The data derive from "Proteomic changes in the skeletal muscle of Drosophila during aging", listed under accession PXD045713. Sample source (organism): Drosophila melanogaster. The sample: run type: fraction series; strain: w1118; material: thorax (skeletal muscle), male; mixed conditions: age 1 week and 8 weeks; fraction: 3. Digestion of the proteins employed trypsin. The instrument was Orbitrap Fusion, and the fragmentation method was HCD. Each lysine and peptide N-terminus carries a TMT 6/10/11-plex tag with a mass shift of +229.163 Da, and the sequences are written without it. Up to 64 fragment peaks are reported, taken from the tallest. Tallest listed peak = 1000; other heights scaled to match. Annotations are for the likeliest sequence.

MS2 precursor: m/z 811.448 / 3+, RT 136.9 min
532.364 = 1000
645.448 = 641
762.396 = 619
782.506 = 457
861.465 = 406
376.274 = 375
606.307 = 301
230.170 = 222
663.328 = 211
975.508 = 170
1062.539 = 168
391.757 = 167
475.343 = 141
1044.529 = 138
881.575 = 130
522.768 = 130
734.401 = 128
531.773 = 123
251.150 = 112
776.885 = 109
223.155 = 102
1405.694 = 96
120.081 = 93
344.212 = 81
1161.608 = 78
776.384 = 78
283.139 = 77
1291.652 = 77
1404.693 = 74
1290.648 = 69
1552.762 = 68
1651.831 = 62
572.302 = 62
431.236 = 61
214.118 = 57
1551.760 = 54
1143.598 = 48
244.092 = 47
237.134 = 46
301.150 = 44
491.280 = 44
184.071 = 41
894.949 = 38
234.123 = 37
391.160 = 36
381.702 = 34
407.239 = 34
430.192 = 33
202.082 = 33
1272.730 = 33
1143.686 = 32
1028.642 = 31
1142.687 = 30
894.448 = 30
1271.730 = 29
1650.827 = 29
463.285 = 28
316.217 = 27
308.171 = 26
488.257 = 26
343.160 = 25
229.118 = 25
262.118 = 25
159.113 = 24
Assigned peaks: 376.274 -> y1 | 475.343 -> y2 | 532.364 -> y3 | 645.448 -> y4 | 782.506 -> y5 | 391.757 -> y5(2+) | 881.575 -> y6 | 1028.642 -> y7 | 1142.687 -> y8 | 1271.730 -> y9 | 344.212 -> b1 | 491.280 -> b2 | 606.307 -> b3 | 663.328 -> b4 | 762.396 -> b5 | 861.465 -> b6 | 975.508 -> b7 | 1062.539 -> b8 | 1161.608 -> b9 | 1290.648 -> b10 | 1404.693 -> b11 | 1551.760 -> b12 | 1650.827 -> b13 | 894.448 -> b14(2+) | 1044.529 -> b8-18 | 1143.598 -> b9-18 | 316.217 -> a1 | 463.285 -> a2 | 734.401 -> a5 | 184.071 -> NS-18 internal | 202.082 -> NS internal | 214.118 -> VN internal | 223.155 -> HL-28 internal | 229.118 -> VE internal | 234.123 -> NF-28 internal | 237.134 -> VH internal | 244.092 -> EN internal | 251.150 -> HL internal | 262.118 -> NF internal | 283.139 -> VNS-18 internal | 301.150 -> VNS internal | 308.171 -> HLG internal | 343.160 -> VEN internal | 391.160 -> ENF internal | 407.239 -> VHLG internal | 430.192 -> NSVE internal | 120.081 -> immonium F | 230.170 -> intact tag | 894.949 -> b14(2+) M+1 | 1143.686 -> y8 M+1 | 1272.730 -> y9 M+1 | 1291.652 -> b10 M+1 | 1405.694 -> b11 M+1 | 1552.762 -> b12 M+1
Putative peptide: NFDGVVNSVENFVHLGVK [0.99]
Modified residues: only the fixed ones; Elemental formula: C105[13C]8H176N26[15N]2O31; Protein: RH49330p (Sccpdh2, Q9VG81); Measured neutral mass: 2431.322 Da; Order not shown by the fragments: none